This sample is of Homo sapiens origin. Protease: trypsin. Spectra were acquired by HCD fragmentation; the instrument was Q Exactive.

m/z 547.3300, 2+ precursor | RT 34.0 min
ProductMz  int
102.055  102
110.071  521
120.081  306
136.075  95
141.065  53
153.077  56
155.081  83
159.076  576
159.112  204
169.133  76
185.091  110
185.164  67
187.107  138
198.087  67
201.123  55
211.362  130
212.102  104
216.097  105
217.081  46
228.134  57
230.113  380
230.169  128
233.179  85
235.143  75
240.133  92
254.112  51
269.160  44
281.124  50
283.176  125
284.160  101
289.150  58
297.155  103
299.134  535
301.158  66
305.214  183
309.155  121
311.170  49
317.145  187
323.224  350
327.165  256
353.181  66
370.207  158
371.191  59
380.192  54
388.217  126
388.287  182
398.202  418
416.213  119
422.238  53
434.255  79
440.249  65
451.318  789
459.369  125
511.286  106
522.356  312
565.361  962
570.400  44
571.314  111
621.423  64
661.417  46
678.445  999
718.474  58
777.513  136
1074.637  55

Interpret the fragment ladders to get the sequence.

Neutral precursor mass: 1092.645 Da, from m/z 547.3300 at charge 2+.

y series (read from the C-terminus; start 19.018, water plus a proton):
y1 451.318: +432.300 = K(+304.21)
y2 565.361: +114.043 = N
y3 678.445: +113.084 = L/I
y4 777.513: +99.068 = V
From the final y ion to the full peptide (MH+): 316.14 = a gap consistent with C(+57.02) + R

Starting from a proton (1.007), the b series reads from the N-terminus:
b2 159.076: +158.069 = a gap consistent with A + S, or G + T
b3 230.113: +71.037 = A
b4 317.145: +87.032 = S
b5 416.213: +99.068 = V
MH+ - H2O - last b ion: 659.43 = a stretch that the mass alone does not identify

The steps fix [158.069 Da]ASVLNK[TMTpro], where a mass stands for residues that they leave open. L is written for L/I.

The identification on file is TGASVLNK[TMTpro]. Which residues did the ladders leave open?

TG weighs 158.069, for the gap of 158.069.
Its calculated mass is 1092.646 Da, and the precursor gives 1092.645.

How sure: near certain
Peaks accounted for:
mz,ion
141.065,b2-18
159.076,b2
159.112,internal-SV-28
187.107,internal-SV
198.087,internal-GAS-18
212.102,b3-18
216.097,internal-GAS
228.134,internal-LN
230.113,b3
289.150,a4
299.134,b4-18
305.214,intact tag
317.145,b4
388.217,a5
398.202,b5-18
416.213,b5
451.318,y1
511.286,b6-18
565.361,y2
661.417,y3-17
678.445,y3
777.513,y4